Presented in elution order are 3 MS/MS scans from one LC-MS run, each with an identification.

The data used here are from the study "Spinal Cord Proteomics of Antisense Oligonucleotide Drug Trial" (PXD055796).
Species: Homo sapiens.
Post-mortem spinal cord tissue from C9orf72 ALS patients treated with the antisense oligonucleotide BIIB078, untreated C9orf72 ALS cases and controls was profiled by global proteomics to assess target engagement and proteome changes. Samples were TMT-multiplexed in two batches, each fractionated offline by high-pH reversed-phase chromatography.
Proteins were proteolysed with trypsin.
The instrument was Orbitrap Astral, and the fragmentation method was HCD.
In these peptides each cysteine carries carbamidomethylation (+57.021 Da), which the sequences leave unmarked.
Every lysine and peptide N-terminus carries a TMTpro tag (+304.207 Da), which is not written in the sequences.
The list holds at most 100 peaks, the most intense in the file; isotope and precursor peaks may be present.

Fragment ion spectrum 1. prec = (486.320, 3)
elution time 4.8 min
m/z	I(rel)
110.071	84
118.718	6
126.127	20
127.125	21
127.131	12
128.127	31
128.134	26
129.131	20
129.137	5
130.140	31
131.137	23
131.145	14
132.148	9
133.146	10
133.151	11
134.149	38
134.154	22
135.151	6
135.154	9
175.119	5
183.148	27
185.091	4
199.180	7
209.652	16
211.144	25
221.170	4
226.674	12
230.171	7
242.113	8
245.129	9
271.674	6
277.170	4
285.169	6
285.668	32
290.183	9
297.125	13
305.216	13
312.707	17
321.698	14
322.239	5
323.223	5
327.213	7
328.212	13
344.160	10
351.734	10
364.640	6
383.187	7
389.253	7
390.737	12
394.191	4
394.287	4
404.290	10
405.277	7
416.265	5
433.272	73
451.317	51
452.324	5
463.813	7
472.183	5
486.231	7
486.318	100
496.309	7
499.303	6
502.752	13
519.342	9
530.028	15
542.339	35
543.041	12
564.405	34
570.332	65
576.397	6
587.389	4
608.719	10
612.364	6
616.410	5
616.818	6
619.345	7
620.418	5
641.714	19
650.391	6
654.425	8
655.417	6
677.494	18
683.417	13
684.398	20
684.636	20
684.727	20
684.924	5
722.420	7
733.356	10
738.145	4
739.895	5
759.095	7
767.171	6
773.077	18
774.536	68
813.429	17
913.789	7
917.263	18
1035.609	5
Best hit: QHLPLIK
P(correct): 98%
Modifications: only the fixed ones; Organism: Homo sapiens
Peak annotations:
| m/z | ion |
|---|---|
| 110.071 | imm(H) |
| 126.127 | reporter ion |
| 127.125 | reporter ion |
| 127.131 | reporter ion |
| 128.127 | reporter ion |
| 128.134 | reporter ion |
| 129.131 | reporter ion |
| 129.137 | reporter ion |
| 130.140 | reporter ion |
| 131.137 | reporter ion |
| 131.145 | reporter ion |
| 132.148 | reporter ion |
| 133.146 | reporter ion |
| 133.151 | reporter ion |
| 134.149 | reporter ion |
| 134.154 | reporter ion |
| 135.151 | reporter ion |
| 135.154 | reporter ion |
| 183.148 | internal LP-CO |
| 211.144 | internal LP |
| 285.668 | b2 2+ |
| 305.216 | tag ion |
| 390.737 | b4 2+ |
| 405.277 | a1 |
| 433.272 | b1 |
| 451.317 | y1 |
| 452.324 | y1 13C |
| 486.318 | p 3+ |
| 542.339 | a2 |
| 564.405 | y2 |
| 570.332 | b2 |
| 655.417 | a3 |
| 677.494 | y3 |
| 683.417 | b3 |
| 774.536 | y4 |

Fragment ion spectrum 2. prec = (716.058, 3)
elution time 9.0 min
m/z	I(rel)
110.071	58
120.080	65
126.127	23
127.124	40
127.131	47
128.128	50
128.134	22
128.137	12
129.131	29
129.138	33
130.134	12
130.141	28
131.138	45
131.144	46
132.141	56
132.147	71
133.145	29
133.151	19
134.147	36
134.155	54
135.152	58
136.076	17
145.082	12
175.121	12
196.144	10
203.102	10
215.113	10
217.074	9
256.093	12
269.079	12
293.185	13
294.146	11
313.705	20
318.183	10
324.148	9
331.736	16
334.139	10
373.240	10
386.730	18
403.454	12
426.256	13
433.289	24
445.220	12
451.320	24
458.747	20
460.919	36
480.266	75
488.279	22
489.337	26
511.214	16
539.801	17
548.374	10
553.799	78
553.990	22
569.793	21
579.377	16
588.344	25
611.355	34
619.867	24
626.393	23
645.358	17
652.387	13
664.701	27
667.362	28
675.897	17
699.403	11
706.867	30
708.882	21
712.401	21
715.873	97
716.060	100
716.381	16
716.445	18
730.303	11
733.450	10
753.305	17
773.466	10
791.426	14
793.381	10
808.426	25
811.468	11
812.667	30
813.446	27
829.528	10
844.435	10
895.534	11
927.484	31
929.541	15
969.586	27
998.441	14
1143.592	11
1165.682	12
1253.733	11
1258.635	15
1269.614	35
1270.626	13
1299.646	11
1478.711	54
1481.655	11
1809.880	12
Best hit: ALHFGEFLNTTCK
P(correct): 99%
Modifications: only the fixed ones; Organism: Homo sapiens
Peak annotations:
| m/z | ion |
|---|---|
| 110.071 | imm(H) |
| 120.080 | imm(F) |
| 126.127 | reporter ion |
| 127.124 | reporter ion |
| 127.131 | reporter ion |
| 128.128 | reporter ion |
| 128.134 | reporter ion |
| 128.137 | reporter ion |
| 129.131 | reporter ion |
| 129.138 | reporter ion |
| 130.134 | reporter ion |
| 130.141 | reporter ion |
| 131.138 | reporter ion |
| 131.144 | reporter ion |
| 132.141 | reporter ion |
| 132.147 | reporter ion |
| 133.145 | reporter ion |
| 133.151 | reporter ion |
| 134.147 | reporter ion |
| 134.155 | reporter ion |
| 135.152 | reporter ion |
| 313.705 | b3 2+ |
| 334.139 | internal FGE |
| 451.320 | y1 |
| 480.266 | b6 2+ |
| 489.337 | b2 |
| 553.799 | b7 2+ |
| 611.355 | y2 |
| 626.393 | b3 |
| 667.362 | b9 2+ |
| 708.882 | b10-H2O 2+ |
| 712.401 | y3 |
| 716.060 | p 3+ |
| 773.466 | b4 |
| 813.446 | y4 |
| 927.484 | y5 |
| 1299.646 | y8-NH3 |

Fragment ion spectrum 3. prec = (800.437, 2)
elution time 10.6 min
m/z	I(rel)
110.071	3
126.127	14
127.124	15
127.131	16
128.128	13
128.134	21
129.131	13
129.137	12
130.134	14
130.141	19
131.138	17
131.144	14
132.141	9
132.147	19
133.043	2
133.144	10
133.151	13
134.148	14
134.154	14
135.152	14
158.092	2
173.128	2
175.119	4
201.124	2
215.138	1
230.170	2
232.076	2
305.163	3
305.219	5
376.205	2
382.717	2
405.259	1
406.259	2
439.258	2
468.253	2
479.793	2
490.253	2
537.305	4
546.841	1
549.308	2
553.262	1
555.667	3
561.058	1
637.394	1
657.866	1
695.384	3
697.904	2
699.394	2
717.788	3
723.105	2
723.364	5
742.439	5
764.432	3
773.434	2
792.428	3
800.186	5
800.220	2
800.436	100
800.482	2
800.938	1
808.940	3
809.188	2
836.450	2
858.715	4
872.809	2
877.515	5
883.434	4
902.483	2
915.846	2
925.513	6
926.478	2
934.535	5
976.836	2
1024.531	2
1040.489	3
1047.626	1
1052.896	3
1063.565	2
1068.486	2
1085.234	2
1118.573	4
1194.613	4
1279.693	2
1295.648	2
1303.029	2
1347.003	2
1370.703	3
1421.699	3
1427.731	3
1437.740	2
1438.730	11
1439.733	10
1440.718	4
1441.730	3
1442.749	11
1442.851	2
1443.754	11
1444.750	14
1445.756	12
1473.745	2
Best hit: TMVQLGICAFR
P(correct): 99%
Modifications: only the fixed ones
Peak annotations:
| m/z | ion |
|---|---|
| 126.127 | reporter ion |
| 127.124 | reporter ion |
| 127.131 | reporter ion |
| 128.128 | reporter ion |
| 128.134 | reporter ion |
| 129.131 | reporter ion |
| 129.137 | reporter ion |
| 130.134 | reporter ion |
| 130.141 | reporter ion |
| 131.138 | reporter ion |
| 131.144 | reporter ion |
| 132.141 | reporter ion |
| 132.147 | reporter ion |
| 133.043 | imm(C(cam)) |
| 133.144 | reporter ion |
| 133.151 | reporter ion |
| 134.148 | reporter ion |
| 134.154 | reporter ion |
| 135.152 | reporter ion |
| 158.092 | y1-NH3 |
| 175.119 | y1 |
| 305.163 | y2-NH3 |
| 376.205 | y3-NH3 |
| 406.259 | b1 |
| 537.305 | b2 |
| 553.262 | y4 |
| 723.364 | y6 |
| 764.432 | b4 |
| 800.436 | p 2+ |
| 800.938 | p 2+ 13C |
| 836.450 | y7 |
| 877.515 | b5 |
| 934.535 | b6 |
| 1047.626 | b7 |
| 1063.565 | y9 |
| 1194.613 | y10 |